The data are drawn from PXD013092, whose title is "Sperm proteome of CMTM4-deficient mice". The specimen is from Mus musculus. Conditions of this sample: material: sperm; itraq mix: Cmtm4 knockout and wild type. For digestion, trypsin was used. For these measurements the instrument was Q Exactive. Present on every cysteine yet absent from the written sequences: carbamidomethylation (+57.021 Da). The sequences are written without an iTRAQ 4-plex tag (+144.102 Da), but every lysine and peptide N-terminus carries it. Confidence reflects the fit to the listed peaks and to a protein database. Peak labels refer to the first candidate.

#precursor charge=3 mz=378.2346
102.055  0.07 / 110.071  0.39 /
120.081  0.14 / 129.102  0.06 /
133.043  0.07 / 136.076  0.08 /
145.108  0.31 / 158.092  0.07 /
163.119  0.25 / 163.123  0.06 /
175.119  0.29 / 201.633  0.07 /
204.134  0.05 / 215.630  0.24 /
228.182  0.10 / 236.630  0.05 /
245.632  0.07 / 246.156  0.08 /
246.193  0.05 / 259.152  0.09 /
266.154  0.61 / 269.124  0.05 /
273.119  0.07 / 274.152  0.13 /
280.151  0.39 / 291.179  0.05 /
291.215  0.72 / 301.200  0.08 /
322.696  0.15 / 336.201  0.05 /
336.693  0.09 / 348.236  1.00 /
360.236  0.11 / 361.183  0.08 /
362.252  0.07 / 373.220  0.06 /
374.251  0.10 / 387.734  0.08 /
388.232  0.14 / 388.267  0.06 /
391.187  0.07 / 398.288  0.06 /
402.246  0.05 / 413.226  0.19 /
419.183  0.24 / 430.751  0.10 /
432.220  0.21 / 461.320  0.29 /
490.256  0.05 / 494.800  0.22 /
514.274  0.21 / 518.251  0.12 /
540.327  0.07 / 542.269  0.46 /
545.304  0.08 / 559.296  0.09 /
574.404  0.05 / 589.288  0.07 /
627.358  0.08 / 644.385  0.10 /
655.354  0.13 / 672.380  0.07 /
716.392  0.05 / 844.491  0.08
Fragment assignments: 291.215 -> y1+ | 348.236 -> y2+ | 461.320 -> y3+ | 574.404 -> y4+ | 274.152 -> b1+ | 215.630 -> b2++ | 559.296 -> b3+ | 280.151 -> b3++ | 672.380 -> b4+ | 336.693 -> b4++ | 413.226 -> b2-NH3+ | 542.269 -> b3-NH3+ | 655.354 -> b4-NH3+ | 246.156 -> a1+ | 644.385 -> a4+ | 102.055 -> E immonium | 145.108 -> tag ion
Plausible peptides:
1. ERELLGK 99%
Molecular formula: C44[13C]6H89N13[15N]2O14
Monoisotopic mass: 1131.6855 Da
Error: -3.1 ppm
Bond coverage: 6 of 6
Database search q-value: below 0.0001
Source protein: Extended synaptotagmin-1 (Esyt1, Q3U7R1)
Species: Mus musculus
Precursor neutral mass: 1131.682 Da
Order taken from the database: none